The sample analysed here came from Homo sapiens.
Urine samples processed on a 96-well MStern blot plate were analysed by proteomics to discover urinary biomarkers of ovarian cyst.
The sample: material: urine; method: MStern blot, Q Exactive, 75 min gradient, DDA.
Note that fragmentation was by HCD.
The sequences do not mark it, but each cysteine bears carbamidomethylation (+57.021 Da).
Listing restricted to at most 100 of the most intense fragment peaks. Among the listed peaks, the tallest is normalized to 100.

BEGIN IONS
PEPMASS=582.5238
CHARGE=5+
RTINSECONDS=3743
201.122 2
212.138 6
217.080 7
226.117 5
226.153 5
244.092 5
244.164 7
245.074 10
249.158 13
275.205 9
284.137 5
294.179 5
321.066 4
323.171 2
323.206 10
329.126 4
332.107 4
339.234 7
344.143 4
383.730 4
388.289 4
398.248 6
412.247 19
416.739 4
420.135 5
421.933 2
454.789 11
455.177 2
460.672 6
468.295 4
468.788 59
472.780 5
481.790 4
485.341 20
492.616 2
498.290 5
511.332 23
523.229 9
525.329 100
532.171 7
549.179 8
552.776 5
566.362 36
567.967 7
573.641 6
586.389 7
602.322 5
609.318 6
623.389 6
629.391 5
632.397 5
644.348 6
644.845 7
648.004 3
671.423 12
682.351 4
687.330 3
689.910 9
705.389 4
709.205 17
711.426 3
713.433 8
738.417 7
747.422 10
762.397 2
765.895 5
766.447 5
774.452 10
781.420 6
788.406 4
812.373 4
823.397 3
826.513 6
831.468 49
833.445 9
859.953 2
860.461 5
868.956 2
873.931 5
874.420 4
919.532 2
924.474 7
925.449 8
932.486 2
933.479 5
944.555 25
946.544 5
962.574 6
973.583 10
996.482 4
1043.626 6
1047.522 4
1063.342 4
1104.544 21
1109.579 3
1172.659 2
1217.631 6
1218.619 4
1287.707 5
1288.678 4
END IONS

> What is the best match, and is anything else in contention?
{"TRRPNVVLLLTDDQDEVLGGMTPLKK": "firm"}

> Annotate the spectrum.
275.21 (y2+), 388.29 (y3+), 485.34 (y4+), 586.39 (y5+), 774.45 (y7+), 831.47 (y8+), 944.56 (y9+), 472.78 (y9++), 1043.63 (y10+), 1172.66 (y11+), 1287.71 (y12+), 644.35 (y12++), 765.90 (y14++), 823.40 (y15++), 873.93 (y16++), 412.25 (b7++), 468.79 (b8++), 525.33 (b9++), 632.40 (b11++), 421.93 (b11+++), 689.91 (b12++), 747.42 (b13++), 868.96 (b15++), 933.48 (b16++), 919.53 (b8-NH3+), 623.39 (b11-H2O++), 738.42 (b13-H2O++), 859.95 (b15-H2O++), 860.46 (b15-NH3++), 924.47 (b16-H2O++), 217.08 (internal TD), 244.09 (internal DQ), 245.07 (internal DE), 332.11 (internal TDD), 339.23 (internal PLK), 344.14 (internal DEV), 644.85 (y12++ 13C)

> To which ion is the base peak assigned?
At m/z 525.329 the ion is b9++, which denotes the first 9 residues (TRRPNVVLL), charge 2+.